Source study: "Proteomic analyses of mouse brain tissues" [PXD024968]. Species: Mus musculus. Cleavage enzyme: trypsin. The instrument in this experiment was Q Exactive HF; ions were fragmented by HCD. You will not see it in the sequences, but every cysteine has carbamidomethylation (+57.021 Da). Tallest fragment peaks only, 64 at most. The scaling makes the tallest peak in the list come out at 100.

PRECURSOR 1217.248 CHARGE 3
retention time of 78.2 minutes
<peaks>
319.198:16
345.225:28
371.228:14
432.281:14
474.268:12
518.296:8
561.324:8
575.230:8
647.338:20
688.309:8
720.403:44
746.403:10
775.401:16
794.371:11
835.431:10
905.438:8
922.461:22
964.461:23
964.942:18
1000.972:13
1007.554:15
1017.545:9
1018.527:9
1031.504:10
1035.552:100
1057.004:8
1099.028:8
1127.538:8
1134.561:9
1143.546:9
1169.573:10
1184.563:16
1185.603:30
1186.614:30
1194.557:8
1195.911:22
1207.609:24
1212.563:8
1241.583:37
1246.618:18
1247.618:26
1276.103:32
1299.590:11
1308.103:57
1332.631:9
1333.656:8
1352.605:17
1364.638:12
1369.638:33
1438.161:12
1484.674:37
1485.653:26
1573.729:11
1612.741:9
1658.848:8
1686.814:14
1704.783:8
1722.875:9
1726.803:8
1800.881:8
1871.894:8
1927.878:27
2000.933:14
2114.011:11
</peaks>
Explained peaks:
- y3 +GLR, 345.225
- y4 +E, 474.268
- y6 +FV, 720.403
- y7 +D, 835.431
- y8 +E, 964.461
- y9 +Y, 1127.538
- y10 +G, 1184.563
- y11 +G, 1241.583
- y12 +Q, 1369.638
- y13 +D, 1484.674
- y14 +K, 1612.741
- y15 +N, 1726.803
- y17 +SN, 1927.878
- y23++, 1308.103
- y24++ +L, 1364.638
- y25++ +F, 1438.161
- y29++, 1704.783
- b3 +KIE, 371.228
- b4 +F, 518.296
- b5 +E, 647.338
- b6 +Q, 775.401
- b7 +F, 922.461
- b8 +L, 1035.552
- b14, 1722.875
- b15++ +S, 905.438
- y12-NH3, 1352.605
- y23-CH4SO++, 1276.103
- y23-NH3++, 1299.590
- b8-H2O, 1017.545
- b8-NH3, 1018.527
- b10-NH3, 1246.618
- a8, 1007.554
- parent-CH4SO+++, 1195.911
- internal PMM[+15.9949]QA, 575.230
- b10-NH3 isotope, 1247.618
Best match: KIEFEQFLPMM[+15.9949]QAISNNKDQGGYEDFVEGLR, probability 0.70 or KIEFEQFLPM[+15.9949]MQAISNNKDQGGYEDFVEGLR, probability 0.30
Protein match: Myosin light chain 1/3, skeletal muscle isoform (Myl1, P05977); Protein's organism: Mus musculus; Measured neutral mass: 3648.722 Da
Looks chimeric with: IKELTERAEDEEEINAELTAK [z=2] - y3 319.198, y4 432.281, y5 561.324, y7 746.403, b10 1185.603